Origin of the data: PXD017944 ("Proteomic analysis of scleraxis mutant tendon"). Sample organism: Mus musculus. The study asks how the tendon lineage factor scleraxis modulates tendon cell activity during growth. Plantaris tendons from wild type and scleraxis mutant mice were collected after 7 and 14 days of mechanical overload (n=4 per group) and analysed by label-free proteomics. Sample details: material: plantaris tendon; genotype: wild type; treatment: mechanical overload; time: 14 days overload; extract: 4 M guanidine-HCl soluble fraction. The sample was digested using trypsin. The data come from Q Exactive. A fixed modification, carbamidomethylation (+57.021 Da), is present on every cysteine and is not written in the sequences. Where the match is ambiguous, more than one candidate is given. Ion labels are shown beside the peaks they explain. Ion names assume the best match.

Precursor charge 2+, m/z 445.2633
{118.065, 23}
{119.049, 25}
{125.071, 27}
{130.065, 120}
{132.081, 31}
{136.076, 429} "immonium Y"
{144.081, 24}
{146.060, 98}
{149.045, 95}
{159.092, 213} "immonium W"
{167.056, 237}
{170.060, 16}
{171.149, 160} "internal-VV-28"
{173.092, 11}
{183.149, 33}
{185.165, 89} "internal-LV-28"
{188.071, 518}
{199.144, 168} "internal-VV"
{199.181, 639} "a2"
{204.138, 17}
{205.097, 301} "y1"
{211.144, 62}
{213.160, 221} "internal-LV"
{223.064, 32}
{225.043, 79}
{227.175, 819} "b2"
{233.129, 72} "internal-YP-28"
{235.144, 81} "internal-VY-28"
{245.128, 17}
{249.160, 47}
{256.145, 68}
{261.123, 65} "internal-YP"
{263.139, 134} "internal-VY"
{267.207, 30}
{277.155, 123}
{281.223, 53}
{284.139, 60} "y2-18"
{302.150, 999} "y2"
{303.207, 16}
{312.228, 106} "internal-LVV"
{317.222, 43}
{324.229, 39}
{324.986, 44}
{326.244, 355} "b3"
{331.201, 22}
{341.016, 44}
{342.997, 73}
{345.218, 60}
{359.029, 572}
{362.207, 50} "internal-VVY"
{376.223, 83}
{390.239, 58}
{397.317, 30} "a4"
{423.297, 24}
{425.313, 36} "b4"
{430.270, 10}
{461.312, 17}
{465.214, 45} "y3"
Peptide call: LLVVYPW
Assignment confidence: good
Chemical formula: C47H68N8O9
Monoisotopic mass: 888.5109 Da
Precursor error: +1.3 ppm
Matched intensity: 64%
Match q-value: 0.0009
Observed mass: 888.512 Da